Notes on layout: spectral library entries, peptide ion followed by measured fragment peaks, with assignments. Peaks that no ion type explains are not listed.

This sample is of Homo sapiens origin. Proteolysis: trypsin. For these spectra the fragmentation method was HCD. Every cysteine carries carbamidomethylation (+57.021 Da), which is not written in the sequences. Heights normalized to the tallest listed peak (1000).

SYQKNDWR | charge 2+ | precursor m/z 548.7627
• 101.071   206 Imm-Q
• 136.076   120 Imm-Y
• 175.120   101 y1
• 223.108   1000 a2
• 251.103   186 b2
• 257.161   37 int(QK)
• 292.130   38 int(YQ)
• 358.175   29 int(KND)
• 359.684   17 y5++
• 361.199   605 y2
• 379.163   46 b3
• 414.708   144 y6-H2O++
• 415.203   227 y6-NH3++
• 423.715   97 y6++
• 476.223   69 y3
• 505.246   121 y7++
• 540.248   156 p-NH3++
• 590.269   329 y4
• 718.365   488 y5
• 736.321   105 b6
• 828.418   19 y6-H2O
• 829.397   138 y6-NH3
• 846.423   524 y6
Est. probability: 0.99